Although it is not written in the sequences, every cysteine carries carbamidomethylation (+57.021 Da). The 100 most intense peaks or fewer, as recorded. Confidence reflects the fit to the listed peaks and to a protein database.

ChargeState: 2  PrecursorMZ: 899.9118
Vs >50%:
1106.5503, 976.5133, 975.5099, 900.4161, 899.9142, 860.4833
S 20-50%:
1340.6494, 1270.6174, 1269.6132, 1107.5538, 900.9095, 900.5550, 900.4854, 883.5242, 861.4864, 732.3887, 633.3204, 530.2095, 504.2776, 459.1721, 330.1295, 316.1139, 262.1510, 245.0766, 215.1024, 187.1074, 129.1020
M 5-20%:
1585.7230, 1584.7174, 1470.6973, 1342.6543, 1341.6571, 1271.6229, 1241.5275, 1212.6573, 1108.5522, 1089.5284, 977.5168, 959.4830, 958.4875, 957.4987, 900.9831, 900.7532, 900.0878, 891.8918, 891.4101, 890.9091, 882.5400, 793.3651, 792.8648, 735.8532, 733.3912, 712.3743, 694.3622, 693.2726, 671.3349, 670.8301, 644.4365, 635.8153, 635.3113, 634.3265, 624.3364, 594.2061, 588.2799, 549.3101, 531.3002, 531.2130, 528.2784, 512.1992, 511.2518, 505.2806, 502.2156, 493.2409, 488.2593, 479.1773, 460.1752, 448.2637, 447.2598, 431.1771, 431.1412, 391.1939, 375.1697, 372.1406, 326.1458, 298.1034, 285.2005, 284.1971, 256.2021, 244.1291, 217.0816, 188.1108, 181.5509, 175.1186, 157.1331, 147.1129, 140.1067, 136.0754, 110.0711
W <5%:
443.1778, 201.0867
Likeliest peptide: DVDEAYMN[+0.9840]KVELESR
P(correct): 0.99
Close rivals: none found
PTMs: deamidation on N8 | Chemical formula: C75H119N19O30S | Monoisotopic mass: 1797.8091 Da | Precursor mass error: -0.0 ppm | Share of listed intensity explained: 76% | Source protein: Keratin, type II cytoskeletal 8 (KRT8, P05787)
Identified fragments: Y immonium (136.0754); y1 (175.1186); a2 (187.1074); a2 isotope (188.1108); internal-EA (201.0867); b2 (215.1024); internal-ES (217.0816); internal-N[+0.9840]K (244.1291); internal-DE (245.0766); y2 (262.1510); internal-DEA-18 (298.1034); internal-DEA (316.1139); b3 (330.1295); internal-MN[+0.9840]K (375.1697); y3 (391.1939); a4 (431.1771); b4 (459.1721); b4 isotope (460.1752); internal-DEAY (479.1773); y8(2+) (488.2593); a5 (502.2156); y4 (504.2776); y4 isotope (505.2806); b5-18 (512.1992); b5 (530.2095); b5 isotope (531.2130); y5 (633.3204); y5 isotope (634.3265); y10(2+) (635.3113); y10(2+) isotope (635.8153); y11(2+) (670.8301); y11(2+) isotope (671.3349); b6 (693.2726); y6 (732.3887); y6 isotope (733.3912); y13(2+) (792.8648); y13(2+) isotope (793.3651); y7 (860.4833); y7 isotope (861.4864); precursor-18(2+) (890.9091); precursor-18(2+) isotope (891.4101); precursor(2+) (899.9142); precursor(2+) isotope (900.4161); y8-18 (957.4987); y8-17 (958.4875); y8-17 isotope (959.4830); y8 (975.5099); y8 isotope (976.5133); y8 2nd isotope (977.5168); y9-17 (1089.5284); y9 (1106.5503); y9 isotope (1107.5538); y9 2nd isotope (1108.5522); y10 (1269.6132); y10 isotope (1270.6174); y10 2nd isotope (1271.6229); y11 (1340.6494); y11 isotope (1341.6571); y11 2nd isotope (1342.6543); y13 (1584.7174); y13 isotope (1585.7230)

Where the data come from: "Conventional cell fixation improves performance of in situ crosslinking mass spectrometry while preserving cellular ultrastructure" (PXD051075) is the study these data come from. Species in the dataset: Escherichia coli and Homo sapiens. Recorded for this sample: strain: A549; material: cells; treatment: no fixation; dose: 1 mM labeling reagent; time: 30 min labeling; medium: Ham's F-12K with 10% FBS. The digest was prepared with trypsin. Instrument and fragmentation method: Orbitrap Eclipse, HCD.